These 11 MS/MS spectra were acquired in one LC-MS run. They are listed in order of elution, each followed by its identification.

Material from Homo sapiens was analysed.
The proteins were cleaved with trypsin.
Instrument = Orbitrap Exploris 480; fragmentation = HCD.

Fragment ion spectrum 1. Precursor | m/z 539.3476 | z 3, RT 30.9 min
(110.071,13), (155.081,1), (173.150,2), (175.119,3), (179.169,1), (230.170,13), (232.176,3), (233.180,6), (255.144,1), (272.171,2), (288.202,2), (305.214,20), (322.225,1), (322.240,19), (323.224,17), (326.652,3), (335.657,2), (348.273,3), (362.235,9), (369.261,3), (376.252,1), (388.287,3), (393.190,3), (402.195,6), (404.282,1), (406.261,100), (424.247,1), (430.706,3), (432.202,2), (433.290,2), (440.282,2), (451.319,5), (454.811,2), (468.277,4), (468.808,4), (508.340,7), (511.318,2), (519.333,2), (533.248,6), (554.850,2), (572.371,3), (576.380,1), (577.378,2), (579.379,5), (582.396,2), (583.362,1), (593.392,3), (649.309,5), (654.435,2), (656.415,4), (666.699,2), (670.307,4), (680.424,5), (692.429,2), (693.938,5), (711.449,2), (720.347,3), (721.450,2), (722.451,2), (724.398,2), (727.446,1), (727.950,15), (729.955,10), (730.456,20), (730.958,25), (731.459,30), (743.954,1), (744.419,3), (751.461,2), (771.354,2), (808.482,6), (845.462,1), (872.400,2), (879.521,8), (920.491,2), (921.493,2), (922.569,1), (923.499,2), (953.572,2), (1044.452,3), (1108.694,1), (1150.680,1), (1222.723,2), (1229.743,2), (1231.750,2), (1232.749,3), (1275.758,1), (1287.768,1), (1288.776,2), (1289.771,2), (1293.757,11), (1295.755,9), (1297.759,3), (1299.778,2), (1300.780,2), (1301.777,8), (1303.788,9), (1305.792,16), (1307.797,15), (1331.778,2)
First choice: (tmtpro)-K(tmtpro)AGATAGK(tmtpro)
Conf.: 90%
Calculated monoisotopic mass: 1615.0239 Da; Protein: Histone H1.3 (H1-3, P16402); Organism: Homo sapiens
Annotation: {"451.32": "y1 +K(tmtpro)", "508.34": "y2 +G", "579.38": "y3 +A", "680.42": "y4 +T", "751.46": "y5 +A", "808.48": "y6 +G", "879.52": "y7 +A", "369.26": "b1++ +(tmtpro)-K(tmtpro)", "433.29": "b3++ +AG", "468.81": "b4++ +A", "519.33": "b5++ +T", "1108.69": "b6 +A", "554.85": "b6++", "583.36": "b7++ +G", "305.21": "tag ion"}

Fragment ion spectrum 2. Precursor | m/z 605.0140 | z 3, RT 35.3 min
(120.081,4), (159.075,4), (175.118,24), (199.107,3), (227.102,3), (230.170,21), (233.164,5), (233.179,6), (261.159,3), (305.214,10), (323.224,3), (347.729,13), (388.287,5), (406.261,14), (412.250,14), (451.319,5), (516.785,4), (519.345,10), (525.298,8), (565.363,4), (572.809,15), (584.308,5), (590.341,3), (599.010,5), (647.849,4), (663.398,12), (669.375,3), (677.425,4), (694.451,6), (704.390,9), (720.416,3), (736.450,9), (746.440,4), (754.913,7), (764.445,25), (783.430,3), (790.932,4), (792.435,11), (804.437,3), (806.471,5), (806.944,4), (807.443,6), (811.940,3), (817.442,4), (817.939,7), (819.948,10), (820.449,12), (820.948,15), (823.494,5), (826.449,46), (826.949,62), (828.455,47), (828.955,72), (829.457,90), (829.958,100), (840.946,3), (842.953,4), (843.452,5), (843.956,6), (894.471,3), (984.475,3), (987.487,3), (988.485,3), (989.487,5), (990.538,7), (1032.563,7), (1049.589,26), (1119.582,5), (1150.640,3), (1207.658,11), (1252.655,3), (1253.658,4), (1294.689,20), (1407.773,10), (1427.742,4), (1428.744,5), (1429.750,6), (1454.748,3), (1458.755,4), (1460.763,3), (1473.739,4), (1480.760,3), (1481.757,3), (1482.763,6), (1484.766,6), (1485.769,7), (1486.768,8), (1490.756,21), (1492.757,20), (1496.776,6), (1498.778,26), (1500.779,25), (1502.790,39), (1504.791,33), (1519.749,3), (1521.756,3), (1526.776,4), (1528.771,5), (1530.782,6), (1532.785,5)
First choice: (tmtpro)-TLSGTPEESK(tmtpro)R
Conf.: 99%
Calculated monoisotopic mass: 1812.0238 Da; Protein: Isoform 4 of Collagen alpha-3(VI) chain (COL6A3, P12111-4); Organism: Homo sapiens
Annotation: {"175.12": "y1 +R", "694.45": "y3 +SK(tmtpro)", "347.73": "y3++", "823.49": "y4 +E", "412.25": "y4++", "1049.59": "y6 +PE", "525.30": "y6++", "1150.64": "y7 +T", "1207.66": "y8 +G", "1294.69": "y9 +S", "647.85": "y9++", "1407.77": "y10 +L", "704.39": "y10++", "406.26": "b1 +(tmtpro)-T", "519.35": "b2 +L", "663.40": "b4 +SG", "764.45": "b5 +T", "990.54": "b7 +PE", "1119.58": "b8 +E", "677.43": "y3-NH3", "806.47": "y4-NH3", "1032.56": "y6-NH3", "516.79": "y6-NH3++", "746.44": "b5-H2O", "736.45": "a5", "599.01": "precursor-H2O+++", "305.21": "tag ion"}

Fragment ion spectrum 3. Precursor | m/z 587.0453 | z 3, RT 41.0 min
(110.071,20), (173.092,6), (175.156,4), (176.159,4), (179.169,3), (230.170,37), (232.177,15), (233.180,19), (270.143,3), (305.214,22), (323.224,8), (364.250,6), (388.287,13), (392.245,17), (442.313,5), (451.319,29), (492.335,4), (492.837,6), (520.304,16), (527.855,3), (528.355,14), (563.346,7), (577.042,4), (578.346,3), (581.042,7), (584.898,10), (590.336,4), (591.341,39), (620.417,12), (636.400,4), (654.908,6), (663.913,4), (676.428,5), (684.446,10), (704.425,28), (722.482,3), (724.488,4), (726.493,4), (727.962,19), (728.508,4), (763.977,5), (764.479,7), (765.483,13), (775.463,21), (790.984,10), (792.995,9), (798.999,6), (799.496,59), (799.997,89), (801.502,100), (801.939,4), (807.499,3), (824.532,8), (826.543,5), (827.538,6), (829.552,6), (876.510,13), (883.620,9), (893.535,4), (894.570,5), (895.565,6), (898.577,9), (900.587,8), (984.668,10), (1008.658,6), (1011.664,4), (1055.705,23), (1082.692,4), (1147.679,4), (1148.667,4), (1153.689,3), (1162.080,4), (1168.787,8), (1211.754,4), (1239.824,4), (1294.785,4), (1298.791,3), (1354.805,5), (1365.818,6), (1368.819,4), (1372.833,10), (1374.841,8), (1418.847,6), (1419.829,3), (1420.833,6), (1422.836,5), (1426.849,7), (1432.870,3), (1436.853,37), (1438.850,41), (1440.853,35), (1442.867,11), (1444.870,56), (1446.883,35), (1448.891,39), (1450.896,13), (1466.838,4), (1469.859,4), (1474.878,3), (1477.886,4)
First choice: (tmtpro)-SQAIATK(tmtpro)K(tmtpro)
Conf.: 99%
Calculated monoisotopic mass: 1758.1185 Da; Protein: Apolipoprotein B-100 (APOB, P04114); Organism: Homo sapiens
Annotation: {"451.32": "y1 +K(tmtpro)", "883.62": "y2 +K(tmtpro)", "442.31": "y2++", "984.67": "y3 +T", "492.84": "y3++", "1055.71": "y4 +A", "528.36": "y4++", "1168.79": "y5 +I", "584.90": "y5++", "1239.82": "y6 +A", "620.42": "y6++", "684.45": "y7++ +Q", "392.25": "b1 +(tmtpro)-S", "520.30": "b2 +Q", "591.34": "b3 +A", "704.43": "b4 +I", "775.46": "b5 +A", "876.51": "b6 +T", "654.91": "b7++ +K(tmtpro)", "364.25": "a1", "563.35": "a3", "676.43": "a4", "581.04": "precursor-H2O+++", "305.21": "tag ion"}

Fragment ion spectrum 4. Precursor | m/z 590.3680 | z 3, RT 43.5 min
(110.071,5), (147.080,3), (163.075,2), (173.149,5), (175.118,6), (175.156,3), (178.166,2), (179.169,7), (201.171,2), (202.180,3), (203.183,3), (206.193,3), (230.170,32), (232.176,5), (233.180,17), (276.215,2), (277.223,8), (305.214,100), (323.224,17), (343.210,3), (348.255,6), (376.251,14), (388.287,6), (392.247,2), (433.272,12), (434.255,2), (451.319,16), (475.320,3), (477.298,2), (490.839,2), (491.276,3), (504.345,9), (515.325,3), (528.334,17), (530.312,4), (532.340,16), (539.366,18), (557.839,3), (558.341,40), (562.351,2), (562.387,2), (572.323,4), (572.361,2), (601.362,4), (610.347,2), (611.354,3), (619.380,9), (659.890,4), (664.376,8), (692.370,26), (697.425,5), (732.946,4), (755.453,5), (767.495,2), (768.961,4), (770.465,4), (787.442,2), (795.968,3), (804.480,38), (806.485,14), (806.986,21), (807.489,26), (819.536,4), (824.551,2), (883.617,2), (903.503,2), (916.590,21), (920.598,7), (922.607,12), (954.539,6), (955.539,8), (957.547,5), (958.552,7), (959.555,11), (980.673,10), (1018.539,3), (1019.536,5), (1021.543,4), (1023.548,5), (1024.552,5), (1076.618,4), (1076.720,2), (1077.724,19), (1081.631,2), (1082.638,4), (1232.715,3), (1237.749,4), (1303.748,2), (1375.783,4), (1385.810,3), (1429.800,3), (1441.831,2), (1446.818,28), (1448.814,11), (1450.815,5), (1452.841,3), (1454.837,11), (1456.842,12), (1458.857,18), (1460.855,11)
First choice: (tmtpro)-AGVC(cam)PPK(tmtpro)K(tmtpro)
Conf.: 99%
Calculated monoisotopic mass: 1768.0851 Da; Protein: Antileukoproteinase (SLPI, P03973); Organism: Homo sapiens
Annotation: {"451.32": "y1 +K(tmtpro)", "883.62": "y2 +K(tmtpro)", "980.67": "y3 +P", "490.84": "y3++", "1077.72": "y4 +P", "539.37": "y4++", "1237.75": "y5 +C(cam)", "619.38": "y5++", "697.43": "y7++ +GV", "376.25": "b1 +(tmtpro)-A", "433.27": "b2 +G", "532.34": "b3 +V", "692.37": "b4 +C(cam)", "659.89": "b7++ +PPK(tmtpro)", "348.26": "a1", "504.35": "a3", "664.38": "a4", "305.21": "tag ion"}

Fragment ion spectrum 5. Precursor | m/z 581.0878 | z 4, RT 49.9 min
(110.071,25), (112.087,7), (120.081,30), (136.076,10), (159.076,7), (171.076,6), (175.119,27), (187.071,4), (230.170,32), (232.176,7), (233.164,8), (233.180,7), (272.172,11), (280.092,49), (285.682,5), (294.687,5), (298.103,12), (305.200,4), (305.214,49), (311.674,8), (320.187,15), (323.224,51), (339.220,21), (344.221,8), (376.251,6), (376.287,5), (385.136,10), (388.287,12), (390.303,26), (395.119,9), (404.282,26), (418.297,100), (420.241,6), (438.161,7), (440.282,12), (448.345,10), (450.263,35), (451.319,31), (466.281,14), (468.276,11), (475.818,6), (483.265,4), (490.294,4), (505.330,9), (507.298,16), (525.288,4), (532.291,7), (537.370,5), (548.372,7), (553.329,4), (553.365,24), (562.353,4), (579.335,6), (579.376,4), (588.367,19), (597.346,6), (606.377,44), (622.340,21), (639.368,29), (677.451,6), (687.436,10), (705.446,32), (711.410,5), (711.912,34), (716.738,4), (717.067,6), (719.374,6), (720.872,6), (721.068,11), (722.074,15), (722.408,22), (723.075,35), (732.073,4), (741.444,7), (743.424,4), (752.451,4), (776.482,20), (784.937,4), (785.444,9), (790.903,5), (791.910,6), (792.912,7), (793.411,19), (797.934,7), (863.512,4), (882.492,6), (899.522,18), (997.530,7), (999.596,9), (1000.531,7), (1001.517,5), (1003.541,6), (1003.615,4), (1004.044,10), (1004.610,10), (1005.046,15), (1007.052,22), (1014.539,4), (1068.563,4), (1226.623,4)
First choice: (tmtpro)-VK(tmtpro)NQGTADFLPNRPR
Conf.: 99%
Calculated monoisotopic mass: 2320.3261 Da; Protein: Lysyl oxidase homolog 1 (LOXL1, Q08397); Organism: Homo sapiens
Annotation: {"175.12": "y1 +R", "272.17": "y2 +P", "639.37": "y5 +PNR", "320.19": "y5++", "752.45": "y6 +L", "899.52": "y7 +F", "450.26": "y7++", "1014.54": "y8 +D", "404.28": "b1 +(tmtpro)-V", "475.82": "b3++ +K(tmtpro)N", "711.91": "b8++", "785.44": "b9++ +F", "525.29": "y4-NH3", "311.67": "y5-NH3++", "882.49": "y7-NH3", "1068.56": "y9-NH3", "1226.62": "y11-NH3", "376.29": "a1", "112.09": "imm. R-NH3", "120.08": "imm. F", "305.21": "tag ion"}

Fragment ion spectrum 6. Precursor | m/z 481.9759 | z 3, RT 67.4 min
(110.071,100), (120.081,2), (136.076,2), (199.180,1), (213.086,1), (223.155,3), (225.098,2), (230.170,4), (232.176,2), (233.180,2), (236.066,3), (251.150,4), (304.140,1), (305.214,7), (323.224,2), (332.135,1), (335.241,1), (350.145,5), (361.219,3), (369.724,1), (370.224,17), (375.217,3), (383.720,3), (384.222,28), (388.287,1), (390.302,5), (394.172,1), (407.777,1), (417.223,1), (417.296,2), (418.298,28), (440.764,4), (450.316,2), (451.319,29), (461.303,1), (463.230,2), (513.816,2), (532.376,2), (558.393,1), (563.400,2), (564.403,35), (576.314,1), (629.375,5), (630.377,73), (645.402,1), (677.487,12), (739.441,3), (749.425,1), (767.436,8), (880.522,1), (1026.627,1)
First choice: (tmtpro)-LPDHLIK(tmtpro)
Conf.: 99%
Calculated monoisotopic mass: 1442.9106 Da; Protein: Lysosomal acid lipase/cholesteryl ester hydrolase (LIPA, P38571); Organism: Homo sapiens
Annotation: {"451.32": "y1 +K(tmtpro)", "564.40": "y2 +I", "677.49": "y3 +L", "407.78": "y4++ +H", "1026.63": "y6 +PD", "513.82": "y6++", "418.30": "b1 +(tmtpro)-L", "630.38": "b3 +PD", "767.44": "b4 +H", "384.22": "b4++", "880.52": "b5 +L", "440.76": "b5++", "749.43": "b4-H2O", "375.22": "b4-H2O++", "390.30": "a1", "739.44": "a4", "213.09": "int PD", "223.16": "int HL-CO", "251.15": "int HL", "350.15": "int PDH", "463.23": "int PDHL", "576.31": "int PDHLI", "110.07": "imm. H", "305.21": "tag ion"}

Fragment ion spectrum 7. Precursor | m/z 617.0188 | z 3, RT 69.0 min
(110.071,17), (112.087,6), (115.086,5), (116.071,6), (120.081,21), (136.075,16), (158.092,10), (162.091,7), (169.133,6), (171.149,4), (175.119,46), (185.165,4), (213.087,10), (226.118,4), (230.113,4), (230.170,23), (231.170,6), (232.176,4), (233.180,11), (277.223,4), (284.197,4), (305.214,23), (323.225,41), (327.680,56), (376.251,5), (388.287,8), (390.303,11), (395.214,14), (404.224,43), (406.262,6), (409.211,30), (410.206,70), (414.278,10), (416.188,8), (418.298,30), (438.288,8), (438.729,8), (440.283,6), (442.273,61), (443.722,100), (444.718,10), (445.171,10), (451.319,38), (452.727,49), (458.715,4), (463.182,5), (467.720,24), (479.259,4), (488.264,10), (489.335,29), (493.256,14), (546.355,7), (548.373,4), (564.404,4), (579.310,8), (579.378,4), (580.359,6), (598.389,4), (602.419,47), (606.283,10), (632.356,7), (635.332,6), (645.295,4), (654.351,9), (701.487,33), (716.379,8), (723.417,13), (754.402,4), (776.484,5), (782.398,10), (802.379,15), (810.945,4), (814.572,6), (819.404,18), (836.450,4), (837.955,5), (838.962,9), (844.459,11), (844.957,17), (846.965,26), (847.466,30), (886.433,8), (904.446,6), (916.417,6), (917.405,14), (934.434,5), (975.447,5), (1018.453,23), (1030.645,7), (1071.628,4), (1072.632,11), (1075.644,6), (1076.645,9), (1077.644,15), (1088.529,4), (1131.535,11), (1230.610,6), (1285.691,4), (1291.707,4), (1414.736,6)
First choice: (tmtpro)-IALVITDGRSDTQR
Conf.: 99%
Calculated monoisotopic mass: 1848.0390 Da; Protein: Collagen alpha-1(VI) chain (COL6A1, P12109); Organism: Homo sapiens
Annotation: {"175.12": "y1 +R", "404.22": "y3 +TQ", "606.28": "y5 +SD", "819.40": "y7 +GR", "410.21": "y7++", "934.43": "y8 +D", "467.72": "y8++", "716.38": "y13++", "418.30": "b1 +(tmtpro)-I", "489.34": "b2 +A", "602.42": "b3 +L", "701.49": "b4 +V", "814.57": "b5 +I", "1030.65": "b7 +TD", "723.42": "b11++", "158.09": "y1-NH3", "802.38": "y7-NH3", "916.42": "y8-H2O", "917.41": "y8-NH3", "458.72": "y8-H2O++", "1018.45": "y9-NH3", "1131.54": "y10-NH3", "1230.61": "y11-NH3", "1414.74": "y13-NH3", "390.30": "a1", "284.20": "int ALV", "416.19": "int DGRS", "112.09": "imm. R-NH3", "305.21": "tag ion"}

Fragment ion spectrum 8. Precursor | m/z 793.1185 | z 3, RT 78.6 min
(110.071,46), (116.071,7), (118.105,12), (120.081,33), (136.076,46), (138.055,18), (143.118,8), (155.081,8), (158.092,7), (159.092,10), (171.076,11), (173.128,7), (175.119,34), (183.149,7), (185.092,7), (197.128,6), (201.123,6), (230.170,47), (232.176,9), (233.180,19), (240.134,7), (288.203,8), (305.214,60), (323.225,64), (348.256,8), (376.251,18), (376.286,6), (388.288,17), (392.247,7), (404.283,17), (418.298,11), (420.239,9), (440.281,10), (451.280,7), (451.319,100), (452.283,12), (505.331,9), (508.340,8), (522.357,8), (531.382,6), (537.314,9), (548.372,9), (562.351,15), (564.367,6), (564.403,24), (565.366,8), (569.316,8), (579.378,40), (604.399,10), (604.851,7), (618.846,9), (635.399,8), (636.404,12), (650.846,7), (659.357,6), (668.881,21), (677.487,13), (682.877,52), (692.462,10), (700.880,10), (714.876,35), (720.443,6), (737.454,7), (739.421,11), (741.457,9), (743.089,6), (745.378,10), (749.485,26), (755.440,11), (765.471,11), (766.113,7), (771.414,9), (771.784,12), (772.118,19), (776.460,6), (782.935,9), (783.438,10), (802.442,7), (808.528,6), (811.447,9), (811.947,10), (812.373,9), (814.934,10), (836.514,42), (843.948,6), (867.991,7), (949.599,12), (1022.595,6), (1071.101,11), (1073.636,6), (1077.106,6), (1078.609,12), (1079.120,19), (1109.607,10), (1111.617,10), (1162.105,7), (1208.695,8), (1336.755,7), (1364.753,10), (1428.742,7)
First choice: (tmtpro)-M(ox)RLESLSYQLSGLQK(tmtpro)
Conf.: 99%
Calculated monoisotopic mass: 2376.3332 Da; Protein: Lamin-B2 (LMNB2, Q03252); Organism: Homo sapiens
Annotation: {"451.32": "y1 +K(tmtpro)", "579.38": "y2 +Q", "692.46": "y3 +L", "749.49": "y4 +G", "836.51": "y5 +S", "949.60": "y6 +L", "569.32": "b7++", "650.85": "b8++ +Y", "1428.74": "b9 +Q", "714.88": "b9++", "771.41": "b10++ +L", "814.93": "b11++ +S", "562.35": "y2-NH3", "1364.75": "b9-CH4SO", "771.78": "precursor-CH4SO+++", "136.08": "imm. Y", "305.21": "tag ion", "772.12": "precursor-CH4SO+++ M+1"}

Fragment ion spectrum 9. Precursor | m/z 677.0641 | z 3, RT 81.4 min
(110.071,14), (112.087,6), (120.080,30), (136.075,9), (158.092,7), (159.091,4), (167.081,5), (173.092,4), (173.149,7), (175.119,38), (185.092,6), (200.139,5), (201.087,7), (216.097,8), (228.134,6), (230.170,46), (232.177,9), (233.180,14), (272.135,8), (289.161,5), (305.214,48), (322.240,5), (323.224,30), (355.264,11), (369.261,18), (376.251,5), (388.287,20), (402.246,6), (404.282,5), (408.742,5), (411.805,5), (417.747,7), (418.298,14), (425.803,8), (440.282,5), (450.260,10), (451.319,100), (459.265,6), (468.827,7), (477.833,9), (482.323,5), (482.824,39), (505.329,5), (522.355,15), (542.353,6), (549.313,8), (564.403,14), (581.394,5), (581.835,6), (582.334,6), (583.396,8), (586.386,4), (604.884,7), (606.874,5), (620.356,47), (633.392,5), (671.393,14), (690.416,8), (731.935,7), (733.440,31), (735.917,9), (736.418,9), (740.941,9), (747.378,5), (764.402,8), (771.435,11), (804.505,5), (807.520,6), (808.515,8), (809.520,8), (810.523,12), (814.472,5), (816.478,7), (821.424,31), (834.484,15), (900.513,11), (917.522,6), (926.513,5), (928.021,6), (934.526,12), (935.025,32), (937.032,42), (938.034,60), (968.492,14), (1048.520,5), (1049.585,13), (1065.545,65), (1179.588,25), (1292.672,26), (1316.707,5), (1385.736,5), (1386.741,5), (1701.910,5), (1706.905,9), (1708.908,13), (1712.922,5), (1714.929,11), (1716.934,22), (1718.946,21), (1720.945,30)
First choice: (tmtpro)-K(tmtpro)LNPFGNTFLNR
Conf.: 99%
Calculated monoisotopic mass: 2028.1766 Da; Protein: EH domain-containing protein 2 (EHD2, Q9NZN4); Organism: Homo sapiens
Annotation: {"175.12": "y1 +R", "289.16": "y2 +N", "402.25": "y3 +L", "549.31": "y4 +F", "764.40": "y6 +NT", "821.42": "y7 +G", "968.49": "y8 +F", "1065.55": "y9 +P", "1179.59": "y10 +N", "1292.67": "y11 +L", "369.26": "b1++ +(tmtpro)-K(tmtpro)", "425.80": "b2++ +L", "482.82": "b3++ +N", "604.88": "b5++ +PF", "633.39": "b6++ +G", "690.42": "b7++ +N", "740.94": "b8++ +T", "814.47": "b9++ +F", "158.09": "y1-NH3", "272.14": "y2-NH3", "747.38": "y6-NH3", "1048.52": "y9-NH3", "731.94": "b8-H2O++", "671.39": "precursor-NH3+++", "112.09": "imm. R-NH3", "120.08": "imm. F", "305.21": "tag ion"}

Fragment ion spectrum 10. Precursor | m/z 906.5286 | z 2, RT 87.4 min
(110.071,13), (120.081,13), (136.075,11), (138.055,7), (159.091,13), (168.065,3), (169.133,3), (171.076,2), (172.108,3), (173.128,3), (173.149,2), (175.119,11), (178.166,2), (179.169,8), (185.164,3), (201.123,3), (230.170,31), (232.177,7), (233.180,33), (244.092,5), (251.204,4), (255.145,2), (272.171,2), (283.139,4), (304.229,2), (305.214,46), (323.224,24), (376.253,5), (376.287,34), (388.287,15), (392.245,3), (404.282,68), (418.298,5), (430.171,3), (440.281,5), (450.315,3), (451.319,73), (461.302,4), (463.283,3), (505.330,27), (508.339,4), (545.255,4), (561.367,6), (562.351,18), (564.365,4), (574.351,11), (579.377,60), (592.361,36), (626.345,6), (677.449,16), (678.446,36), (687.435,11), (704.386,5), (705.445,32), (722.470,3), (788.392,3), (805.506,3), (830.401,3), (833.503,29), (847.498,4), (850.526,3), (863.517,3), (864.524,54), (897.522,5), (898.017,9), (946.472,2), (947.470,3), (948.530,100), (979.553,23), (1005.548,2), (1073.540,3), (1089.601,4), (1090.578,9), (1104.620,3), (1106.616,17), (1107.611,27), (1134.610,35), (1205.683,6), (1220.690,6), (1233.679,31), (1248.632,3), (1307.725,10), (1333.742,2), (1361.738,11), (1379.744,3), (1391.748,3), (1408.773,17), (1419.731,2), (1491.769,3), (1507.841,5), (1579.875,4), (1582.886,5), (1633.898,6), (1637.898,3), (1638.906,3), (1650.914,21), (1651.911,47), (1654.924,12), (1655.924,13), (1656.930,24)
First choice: (tmtpro)-VTSIQDWVQK(tmtpro)
Conf.: 99%
Calculated monoisotopic mass: 1811.0438 Da; Protein: Haptoglobin (HP, P00738); Organism: Homo sapiens
Annotation: {"451.32": "y1 +K(tmtpro)", "579.38": "y2 +Q", "678.45": "y3 +V", "864.52": "y4 +W", "979.55": "y5 +D", "1107.61": "y6 +Q", "1220.69": "y7 +I", "1307.73": "y8 +S", "1408.77": "y9 +T", "404.28": "b1 +(tmtpro)-V", "505.33": "b2 +T", "592.36": "b3 +S", "705.45": "b4 +I", "833.50": "b5 +Q", "948.53": "b6 +D", "1134.61": "b7 +W", "1233.68": "b8 +V", "1361.74": "b9 +Q", "561.37": "y2-H2O", "562.35": "y2-NH3", "847.50": "y4-NH3", "1089.60": "y6-H2O", "1090.58": "y6-NH3", "1391.75": "y9-NH3", "574.35": "b3-H2O", "687.44": "b4-H2O", "376.29": "a1", "564.37": "a3", "677.45": "a4", "805.51": "a5", "1106.62": "a7", "1205.68": "a8", "1333.74": "a9", "897.52": "precursor-H2O++", "898.02": "precursor-NH3++", "173.13": "int SI-CO", "201.12": "int SI", "244.09": "int QD", "430.17": "int QDW", "159.09": "imm. W", "305.21": "tag ion"}

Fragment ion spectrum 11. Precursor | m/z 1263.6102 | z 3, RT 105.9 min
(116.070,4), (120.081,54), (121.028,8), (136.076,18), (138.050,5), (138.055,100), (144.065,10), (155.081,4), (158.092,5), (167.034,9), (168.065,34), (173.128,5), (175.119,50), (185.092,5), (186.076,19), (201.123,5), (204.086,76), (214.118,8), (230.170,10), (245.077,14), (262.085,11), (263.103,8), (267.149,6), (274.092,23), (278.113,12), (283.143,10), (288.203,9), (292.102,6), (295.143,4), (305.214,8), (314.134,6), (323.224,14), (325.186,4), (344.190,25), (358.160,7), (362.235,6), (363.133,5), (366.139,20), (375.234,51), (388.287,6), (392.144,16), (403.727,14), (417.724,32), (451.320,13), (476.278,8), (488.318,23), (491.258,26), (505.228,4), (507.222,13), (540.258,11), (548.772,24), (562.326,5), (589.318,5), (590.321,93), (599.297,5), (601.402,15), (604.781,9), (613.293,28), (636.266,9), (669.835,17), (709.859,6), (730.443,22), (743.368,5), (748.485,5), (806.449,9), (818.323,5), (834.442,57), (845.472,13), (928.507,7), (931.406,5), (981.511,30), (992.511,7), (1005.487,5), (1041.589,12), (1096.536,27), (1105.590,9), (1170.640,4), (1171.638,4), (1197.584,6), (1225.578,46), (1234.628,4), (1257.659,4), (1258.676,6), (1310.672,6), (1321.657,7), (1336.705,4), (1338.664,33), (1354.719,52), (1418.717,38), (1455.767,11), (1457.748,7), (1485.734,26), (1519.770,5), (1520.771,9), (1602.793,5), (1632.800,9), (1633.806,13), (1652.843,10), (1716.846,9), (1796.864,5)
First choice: (tmtpro)-GNNPFFDELFFYNVNM(ox)TPSELM(ox)DEIISIR
Conf.: 99%
Calculated monoisotopic mass: 3787.8074 Da; Protein: Myoferlin (MYOF, Q9NZM1); Organism: Homo sapiens
Annotation: {"175.12": "y1 +R", "288.20": "y2 +I", "375.23": "y3 +S", "488.32": "y4 +I", "601.40": "y5 +I", "730.44": "y6 +E", "845.47": "y7 +D", "992.51": "y8 +M(ox)", "1105.59": "y9 +L", "1234.63": "y10 +E", "1321.66": "y11 +S", "1418.72": "y12 +P", "709.86": "y12++", "1519.77": "y13 +T", "362.24": "b1 +(tmtpro)-G", "476.28": "b2 +N", "590.32": "b3 +N", "834.44": "b5 +PF", "981.51": "b6 +F", "1096.54": "b7 +D", "1225.58": "b8 +E", "1338.66": "b9 +L", "1485.73": "b10 +F", "1632.80": "b11 +F", "158.09": "y1-NH3", "928.51": "y8-CH4SO", "1041.59": "y9-CH4SO", "1170.64": "y10-CH4SO", "1257.66": "y11-CH4SO", "1354.72": "y12-CH4SO", "1455.77": "y13-CH4SO", "1602.79": "y14-CH4SO", "1716.85": "y15-CH4SO", "562.33": "a3", "806.45": "a5", "1197.58": "a8", "1310.67": "a9", "173.13": "int IS-CO", "185.09": "int PS", "201.12": "int IS", "214.12": "int NV", "245.08": "int DE", "262.09": "int NM(ox)", "263.10": "int FD", "267.15": "int FF-CO", "278.11": "int YN", "295.14": "int FF", "314.13": "int PSE", "358.16": "int DEL", "363.13": "int NM(ox)T", "392.14": "int FDE", "505.23": "int FDEL", "507.22": "int PFFD", "636.27": "int PFFDE", "120.08": "imm. F", "136.08": "imm. Y", "305.21": "tag ion", "1171.64": "y10-CH4SO M+1", "1520.77": "y13 M+1", "1633.81": "b11 M+1"}